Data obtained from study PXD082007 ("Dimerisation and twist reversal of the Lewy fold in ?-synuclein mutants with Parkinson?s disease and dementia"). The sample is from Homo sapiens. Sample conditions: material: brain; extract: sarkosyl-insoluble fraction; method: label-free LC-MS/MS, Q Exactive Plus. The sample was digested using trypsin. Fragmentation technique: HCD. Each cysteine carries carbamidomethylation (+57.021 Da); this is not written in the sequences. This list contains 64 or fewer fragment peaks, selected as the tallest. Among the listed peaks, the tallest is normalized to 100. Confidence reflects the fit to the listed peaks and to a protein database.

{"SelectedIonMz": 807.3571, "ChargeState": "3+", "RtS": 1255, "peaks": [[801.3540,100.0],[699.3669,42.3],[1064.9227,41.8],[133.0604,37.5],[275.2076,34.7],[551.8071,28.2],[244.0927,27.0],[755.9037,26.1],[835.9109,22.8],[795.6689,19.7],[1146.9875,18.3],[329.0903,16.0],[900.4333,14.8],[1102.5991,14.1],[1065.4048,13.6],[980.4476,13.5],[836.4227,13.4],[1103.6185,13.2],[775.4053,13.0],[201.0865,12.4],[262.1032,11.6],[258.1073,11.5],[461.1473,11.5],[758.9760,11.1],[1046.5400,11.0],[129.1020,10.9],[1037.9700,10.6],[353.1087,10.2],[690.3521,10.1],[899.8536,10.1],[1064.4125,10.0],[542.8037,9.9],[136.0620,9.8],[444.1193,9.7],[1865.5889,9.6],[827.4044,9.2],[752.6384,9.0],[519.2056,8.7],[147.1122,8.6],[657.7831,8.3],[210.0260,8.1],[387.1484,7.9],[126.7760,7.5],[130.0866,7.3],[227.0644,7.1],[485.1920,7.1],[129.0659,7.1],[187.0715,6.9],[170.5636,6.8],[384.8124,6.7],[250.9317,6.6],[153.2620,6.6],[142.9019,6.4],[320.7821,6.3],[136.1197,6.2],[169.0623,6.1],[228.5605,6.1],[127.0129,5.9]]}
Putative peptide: QGCDCECLGGGRISHQSQDKK, probability 0.90
Monoisotopic mass: 2419.0427 Da
Error: +2.8 ppm
Intensity explained: 52%
Bonds covered: 8 of 20
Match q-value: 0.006
Source protein: 14 kDa phosphohistidine phosphatase (PHPT1, Q9NRX4)
Position in protein: 67-87
Order not fixed by the main ion series: Q1-C3, G9-D19
Peak annotations: y1-H2O = 129.1020, y1-NH3 = 130.0866, y1 = 147.1122, b2-NH3 = 169.0623, internal QD = 244.0927, y2 = 275.2076, b3-NH3 = 329.0903, b4-NH3 = 444.1193, b4 = 461.1473, y13-H2O++ = 690.3521, y13++ = 699.3669, y14++ = 755.9037, precursor-H2O+++ = 801.3540, y15-NH3++ = 827.4044, y15++ = 835.9109, b16-NH3++ = 899.8536, y16++ = 900.4333, y17++ = 980.4476, y18++ = 1037.9700, b19-H2O++ = 1064.4125, b19-NH3++ = 1064.9227